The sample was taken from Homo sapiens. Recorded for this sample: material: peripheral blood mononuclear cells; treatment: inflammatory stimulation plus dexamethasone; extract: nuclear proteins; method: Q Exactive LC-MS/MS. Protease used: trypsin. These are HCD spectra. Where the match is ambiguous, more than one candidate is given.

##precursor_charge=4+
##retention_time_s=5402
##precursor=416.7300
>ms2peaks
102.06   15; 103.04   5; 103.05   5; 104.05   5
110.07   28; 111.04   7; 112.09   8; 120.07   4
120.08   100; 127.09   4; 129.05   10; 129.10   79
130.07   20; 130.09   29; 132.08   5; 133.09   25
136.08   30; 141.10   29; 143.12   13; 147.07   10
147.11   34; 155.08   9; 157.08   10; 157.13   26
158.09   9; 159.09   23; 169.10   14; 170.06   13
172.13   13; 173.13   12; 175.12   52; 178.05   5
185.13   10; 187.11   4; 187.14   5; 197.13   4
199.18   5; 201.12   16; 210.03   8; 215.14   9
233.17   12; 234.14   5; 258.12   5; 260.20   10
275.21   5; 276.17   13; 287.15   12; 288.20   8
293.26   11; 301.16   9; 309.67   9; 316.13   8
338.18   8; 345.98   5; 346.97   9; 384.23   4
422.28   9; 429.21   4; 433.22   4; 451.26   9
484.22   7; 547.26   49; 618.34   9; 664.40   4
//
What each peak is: y1 (147.11), y2 (275.21), y3 (422.28), y5 (664.40), b3 (433.22), b4 (547.26), y1-H2O (129.10), y1-NH3 (130.09), b2-NH3 (287.15), internal-WEI (429.21), internal-PAWE (484.22), imm. E (102.06), imm. R-NH3 (112.09), imm. F (120.08), imm. W (159.09)
Best match: FRENVPAWEIFKK [99%]
Molecular formula: C80H118N20O19; Mass error: +1.6 ppm; Organism: Homo sapiens; Measured neutral mass: 1662.891 Da; Order taken from the database: F1-E3, V5-W8, E9-I10